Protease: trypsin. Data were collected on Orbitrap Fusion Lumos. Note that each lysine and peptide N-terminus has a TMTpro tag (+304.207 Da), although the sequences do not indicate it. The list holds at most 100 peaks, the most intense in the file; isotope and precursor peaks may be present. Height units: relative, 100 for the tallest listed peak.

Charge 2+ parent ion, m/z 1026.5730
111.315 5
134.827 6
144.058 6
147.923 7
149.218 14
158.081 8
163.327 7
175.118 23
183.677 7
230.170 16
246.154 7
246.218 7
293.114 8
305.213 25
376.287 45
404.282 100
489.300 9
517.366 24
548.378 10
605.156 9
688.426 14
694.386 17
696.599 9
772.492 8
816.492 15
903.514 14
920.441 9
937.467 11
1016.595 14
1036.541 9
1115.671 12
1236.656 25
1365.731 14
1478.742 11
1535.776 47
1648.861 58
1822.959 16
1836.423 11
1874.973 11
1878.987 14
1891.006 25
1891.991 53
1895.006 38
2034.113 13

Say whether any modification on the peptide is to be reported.
No, nothing to report.

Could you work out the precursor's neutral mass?
2051.131 Da, where the mass equals 2 times (m/z − 1.00728).

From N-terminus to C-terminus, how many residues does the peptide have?
The peptide has 16 residues.

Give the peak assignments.
y1+ 175.118 | y2+ 246.154 | intact tag 305.213 | a1+ 376.287 | b1+ 404.282 | b2+ 517.366 | b4+ 688.426 | y6+ 694.386 | b5+ 816.492 | b6+ 903.514 | y8-NH3+ 920.441 | y8+ 937.467 | b7+ 1016.595 | y9+ 1036.541 | b8+ 1115.671 | y11+ 1236.656 | y13+ 1478.742 | y14+ 1535.776 | y15+ 1648.861

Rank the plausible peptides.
{"VIGNQSLVNELTFSAR": "confident"}

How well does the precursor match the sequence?
Calc. m/z 1026.5741, error -1.0 ppm.

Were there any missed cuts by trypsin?
There are none.

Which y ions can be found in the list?
y1, y2, y6, y8, y9, y11, y13, y14 and y15.

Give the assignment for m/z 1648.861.
m/z 1648.861 is due to y15+, that is, the last 15 residues (IGNQSLVNELTFSAR), charge 1+.